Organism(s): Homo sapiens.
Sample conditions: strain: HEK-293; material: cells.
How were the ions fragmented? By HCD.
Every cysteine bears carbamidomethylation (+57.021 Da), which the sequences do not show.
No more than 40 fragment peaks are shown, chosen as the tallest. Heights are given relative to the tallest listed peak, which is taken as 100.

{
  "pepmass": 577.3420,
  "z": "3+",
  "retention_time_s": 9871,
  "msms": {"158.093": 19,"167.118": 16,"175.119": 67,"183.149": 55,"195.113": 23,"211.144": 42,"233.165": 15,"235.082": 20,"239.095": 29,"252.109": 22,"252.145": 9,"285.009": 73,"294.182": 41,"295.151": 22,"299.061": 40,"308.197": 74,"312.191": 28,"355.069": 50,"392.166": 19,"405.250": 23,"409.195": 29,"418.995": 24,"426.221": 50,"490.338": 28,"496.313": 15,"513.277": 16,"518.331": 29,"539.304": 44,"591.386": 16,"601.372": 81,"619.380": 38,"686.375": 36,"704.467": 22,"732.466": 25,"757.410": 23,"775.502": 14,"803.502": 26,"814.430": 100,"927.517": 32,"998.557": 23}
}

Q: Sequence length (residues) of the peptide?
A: Residue count: 16.

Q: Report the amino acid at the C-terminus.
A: Arginine, i.e. R.

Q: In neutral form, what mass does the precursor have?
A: First m/z − 1.00728, then × 3: 1729.004 Da.

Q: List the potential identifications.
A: PPLPLTLALGAFLNHR, 0.99

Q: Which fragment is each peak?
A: 158.093: y1-NH3, 167.118: a2, 175.119: y1, 183.149: int(PL-CO), 195.113: b2, 211.144: int(PL), 252.109: int(NH), 294.182: int(PLT-H2O), 295.151: y2-NH3, 308.197: b3, 312.191: int(PLT), 405.250: b4, 409.195: y3-NH3, 426.221: y3, 490.338: a5, 496.313: int(PLTLA), 518.331: b5, 539.304: y4, 591.386: a6, 601.372: b6-H2O, 619.380: b6, 686.375: y5, 704.467: a7, 732.466: b7, 757.410: y6, 775.502: a8, 803.502: b8, 814.430: y7, 927.517: y8, 998.557: y9

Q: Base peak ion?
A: m/z 814.430 is assigned as y7, that is, the last 7 residues (GAFLNHR), charge 1+.

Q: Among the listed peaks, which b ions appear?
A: b2, b3, b4, b5, b6, b7 and b8.